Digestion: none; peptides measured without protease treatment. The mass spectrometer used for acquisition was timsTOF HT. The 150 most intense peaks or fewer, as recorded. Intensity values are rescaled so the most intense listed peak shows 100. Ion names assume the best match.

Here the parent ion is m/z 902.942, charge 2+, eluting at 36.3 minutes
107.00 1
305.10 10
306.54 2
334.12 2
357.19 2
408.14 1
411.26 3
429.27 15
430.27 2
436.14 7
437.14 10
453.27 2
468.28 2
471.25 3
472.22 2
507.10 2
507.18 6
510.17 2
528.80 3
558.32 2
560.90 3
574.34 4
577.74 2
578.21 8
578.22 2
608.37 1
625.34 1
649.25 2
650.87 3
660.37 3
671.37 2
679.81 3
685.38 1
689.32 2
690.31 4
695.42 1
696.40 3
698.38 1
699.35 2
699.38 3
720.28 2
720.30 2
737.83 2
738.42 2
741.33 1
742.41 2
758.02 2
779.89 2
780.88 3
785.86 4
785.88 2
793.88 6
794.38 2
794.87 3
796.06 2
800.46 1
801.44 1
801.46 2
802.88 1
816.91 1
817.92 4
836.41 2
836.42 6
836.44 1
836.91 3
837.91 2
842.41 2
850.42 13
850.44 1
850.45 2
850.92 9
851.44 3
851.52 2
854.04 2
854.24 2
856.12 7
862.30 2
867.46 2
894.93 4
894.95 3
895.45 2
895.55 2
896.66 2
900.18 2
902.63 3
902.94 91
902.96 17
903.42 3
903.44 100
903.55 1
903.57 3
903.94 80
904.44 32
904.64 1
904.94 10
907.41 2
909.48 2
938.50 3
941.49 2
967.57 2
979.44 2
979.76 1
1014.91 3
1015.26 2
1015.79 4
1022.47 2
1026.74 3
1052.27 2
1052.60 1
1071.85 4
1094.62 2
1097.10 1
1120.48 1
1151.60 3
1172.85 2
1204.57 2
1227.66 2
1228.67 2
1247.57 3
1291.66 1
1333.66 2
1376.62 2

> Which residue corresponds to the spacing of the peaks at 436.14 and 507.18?
Observed 71.04, residue mass 71.04, matched to alanine (A).

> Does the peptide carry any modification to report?
Yes. Reportable: acetylation on the N-terminus.

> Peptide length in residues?
A total of 16 residues.

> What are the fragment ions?
305.10: b2, 334.12: int MMA, 357.19: int AER, 408.14: a3, 411.26: y4-H2O, 429.27: y4, 430.27: y4 M+1, 436.14: b3, 468.28: int KEPI, 507.18: b4, 558.32: y5, 578.22: b5, 649.25: b6, 679.81: b12-H2O++, 685.38: y13++, 720.28: b7, 793.88: b14++, 794.38: b14++ M+1, 800.46: y7, 850.42: b15++, 850.92: b15++ M+1, 902.94: precursor++, 903.44: precursor++ M+1, 903.94: precursor++ M+2, 904.44: precursor++ M+3, 1227.66: y11, 1228.67: y11 M+1, 1247.57: b11, 1376.62: b12

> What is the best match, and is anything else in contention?
1. (ac)-MMMAAAAERNKEPILS: firm

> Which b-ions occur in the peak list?
b2, b3, b4, b5, b6, b7, b11, b12, b14 and b15.

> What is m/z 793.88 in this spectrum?
m/z 793.88 = b14++; the first 14 residues (MMMAAAAERNKEPI), charge 2+.

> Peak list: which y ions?
y4, y5, y7, y11 and y13.

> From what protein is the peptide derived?
Methyltransferase-like 26 (Mettl26, Q9DCS2), residues 1 to 16.